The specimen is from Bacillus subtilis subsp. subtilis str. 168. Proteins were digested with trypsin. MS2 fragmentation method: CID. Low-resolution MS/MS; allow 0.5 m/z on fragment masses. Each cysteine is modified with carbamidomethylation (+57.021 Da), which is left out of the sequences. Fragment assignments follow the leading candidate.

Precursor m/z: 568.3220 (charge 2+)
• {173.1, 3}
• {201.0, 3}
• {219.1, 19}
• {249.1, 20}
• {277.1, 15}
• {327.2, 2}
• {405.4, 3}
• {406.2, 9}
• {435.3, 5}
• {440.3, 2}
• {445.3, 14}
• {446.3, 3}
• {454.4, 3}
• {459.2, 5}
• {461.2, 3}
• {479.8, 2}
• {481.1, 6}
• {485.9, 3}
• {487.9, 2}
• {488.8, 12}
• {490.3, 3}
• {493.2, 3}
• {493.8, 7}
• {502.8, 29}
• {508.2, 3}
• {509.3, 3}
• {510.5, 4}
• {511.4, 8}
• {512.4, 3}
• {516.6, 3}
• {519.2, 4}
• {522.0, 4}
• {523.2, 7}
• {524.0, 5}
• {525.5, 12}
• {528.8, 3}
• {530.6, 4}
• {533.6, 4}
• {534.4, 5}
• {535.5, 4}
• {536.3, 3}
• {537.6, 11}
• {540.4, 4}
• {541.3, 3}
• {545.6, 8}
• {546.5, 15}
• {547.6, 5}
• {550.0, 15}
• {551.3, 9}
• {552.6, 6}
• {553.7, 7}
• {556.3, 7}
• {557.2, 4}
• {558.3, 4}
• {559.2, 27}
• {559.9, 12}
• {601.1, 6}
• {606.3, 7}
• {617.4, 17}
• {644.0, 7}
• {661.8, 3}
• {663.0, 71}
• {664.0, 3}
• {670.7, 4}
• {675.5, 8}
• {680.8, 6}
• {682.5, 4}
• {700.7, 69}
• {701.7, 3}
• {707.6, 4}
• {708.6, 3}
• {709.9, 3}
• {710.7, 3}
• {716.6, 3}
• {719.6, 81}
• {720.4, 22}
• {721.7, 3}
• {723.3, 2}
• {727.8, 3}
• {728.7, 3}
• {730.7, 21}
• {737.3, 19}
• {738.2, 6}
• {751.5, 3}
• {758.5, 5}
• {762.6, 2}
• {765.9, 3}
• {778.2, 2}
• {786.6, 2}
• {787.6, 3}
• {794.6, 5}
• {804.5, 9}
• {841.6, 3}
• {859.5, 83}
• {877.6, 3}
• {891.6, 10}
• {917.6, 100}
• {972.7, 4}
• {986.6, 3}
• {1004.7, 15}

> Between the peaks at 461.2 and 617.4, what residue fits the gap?
Taking the difference yields 156.2, in agreement with arginine (R), residue mass 156.1.

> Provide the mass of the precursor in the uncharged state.
1134.629 Da, the result of (m/z minus 1.00728) times 2.

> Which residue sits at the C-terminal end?
It is leucine or isoleucine (L/I).

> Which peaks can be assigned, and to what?
y2 +SL 219.1, y4 +EI 461.2, y5 +R 617.4, y6 +I 730.7, y7 +E 859.5, y8 +L 972.7, b2 +YL 277.1, b3 +E 406.2, b5 +IR 675.5, b6 +E 804.5, b7 +I 917.6, b8 +S 1004.7, b8^2 502.8, y7-H2O 841.6, b8-H2O 986.6, a2 249.1, p-H2O^2 559.2

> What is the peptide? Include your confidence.
YLEIREISL
Est. probability: 0.99

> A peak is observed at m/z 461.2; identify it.
m/z 461.2 = y4; the last 4 residues (EISL), charge 1+.